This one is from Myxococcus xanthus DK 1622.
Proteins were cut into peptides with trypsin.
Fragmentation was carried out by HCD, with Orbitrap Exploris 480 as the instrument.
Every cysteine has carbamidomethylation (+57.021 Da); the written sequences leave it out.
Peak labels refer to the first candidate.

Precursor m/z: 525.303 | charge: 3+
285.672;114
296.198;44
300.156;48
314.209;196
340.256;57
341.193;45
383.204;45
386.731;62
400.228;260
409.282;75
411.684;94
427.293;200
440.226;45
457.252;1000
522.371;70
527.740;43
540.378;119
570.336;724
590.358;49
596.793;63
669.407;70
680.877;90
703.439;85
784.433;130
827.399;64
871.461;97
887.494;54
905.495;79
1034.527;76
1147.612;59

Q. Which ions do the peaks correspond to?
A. 285.672 -> y5++ | 296.198 -> b3-H2O | 314.209 -> b3 | 383.204 -> y3-NH3 | 400.228 -> y3 | 409.282 -> b4-H2O | 427.293 -> b4 | 440.226 -> y4-NH3 | 457.252 -> y4 | 522.371 -> b5-H2O | 540.378 -> b5 | 570.336 -> y5 | 669.407 -> y6 | 703.439 -> b6 | 784.433 -> y7 | 871.461 -> y8 | 887.494 -> b8-H2O | 905.495 -> b8 | 1034.527 -> y9 | 1147.612 -> y10

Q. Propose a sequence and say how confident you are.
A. TVILLYSDVLGPQR
Confidence: very strong